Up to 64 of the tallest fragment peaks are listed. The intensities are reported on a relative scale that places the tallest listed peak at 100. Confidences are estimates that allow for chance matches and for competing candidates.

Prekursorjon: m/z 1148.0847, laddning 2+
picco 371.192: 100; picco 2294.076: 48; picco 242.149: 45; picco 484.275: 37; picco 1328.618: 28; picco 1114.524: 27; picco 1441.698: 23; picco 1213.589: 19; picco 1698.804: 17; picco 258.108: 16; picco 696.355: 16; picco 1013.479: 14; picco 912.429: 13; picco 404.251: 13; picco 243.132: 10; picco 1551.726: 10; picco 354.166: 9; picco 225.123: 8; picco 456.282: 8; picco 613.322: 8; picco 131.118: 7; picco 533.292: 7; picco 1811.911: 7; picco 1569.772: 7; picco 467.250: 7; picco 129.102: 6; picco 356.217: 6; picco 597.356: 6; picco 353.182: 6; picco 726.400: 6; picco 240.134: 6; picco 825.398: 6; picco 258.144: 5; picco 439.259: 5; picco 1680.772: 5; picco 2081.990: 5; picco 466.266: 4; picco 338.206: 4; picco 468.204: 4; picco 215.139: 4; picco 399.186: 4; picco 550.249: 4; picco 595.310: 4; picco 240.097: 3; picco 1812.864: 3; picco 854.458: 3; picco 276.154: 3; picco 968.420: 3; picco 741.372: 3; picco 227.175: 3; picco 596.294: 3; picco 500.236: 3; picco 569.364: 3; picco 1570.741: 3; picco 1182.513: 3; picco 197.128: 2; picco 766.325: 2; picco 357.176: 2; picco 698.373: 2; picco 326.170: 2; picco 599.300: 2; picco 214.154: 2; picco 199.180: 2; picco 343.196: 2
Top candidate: IQEIIEQLDVTTSEYEKEK (confidence 99%)
PTMs: none | Molecular formula: C100H163N23O38 | Precursor mass error: +0.8 ppm | Explained intensity: 78% | Bond coverage: 16 of 18 | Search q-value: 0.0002 | Stretches of unproven order: I1-Q2, E18-K19
Assignments:
m/z 276.154: y2+
m/z 404.251: y3+
m/z 533.292: y4+
m/z 696.355: y5+
m/z 825.398: y6+
m/z 912.429: y7+
m/z 1013.479: y8+
m/z 1114.524: y9+
m/z 1213.589: y10+
m/z 1328.618: y11+
m/z 1441.698: y12+
m/z 1569.772: y13+
m/z 1698.804: y14+
m/z 242.149: b2+
m/z 371.192: b3+
m/z 484.275: b4+
m/z 597.356: b5+
m/z 726.400: b6+
m/z 854.458: b7+
m/z 129.102: y1-H2O+
m/z 258.144: y2-H2O+
m/z 225.123: b2-NH3+
m/z 353.182: b3-H2O+
m/z 354.166: b3-NH3+
m/z 466.266: b4-H2O+
m/z 467.250: b4-NH3+
m/z 214.154: a2+
m/z 343.196: a3+
m/z 456.282: a4+
m/z 569.364: a5+
m/z 199.180: II-CO internal
m/z 215.139: EI-CO internal
m/z 227.175: II internal
m/z 240.097: QE-H2O internal
m/z 243.132: EI internal
m/z 258.108: QE internal
m/z 338.206: EII-H2O internal
m/z 356.217: EII internal
m/z 357.176: QLD internal
m/z 550.249: EYEK internal

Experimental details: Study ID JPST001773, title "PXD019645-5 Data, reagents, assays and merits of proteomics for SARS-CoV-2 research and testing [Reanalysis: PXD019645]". The peptides result from digestion with trypsin. Spectrometer: Orbitrap Fusion Lumos.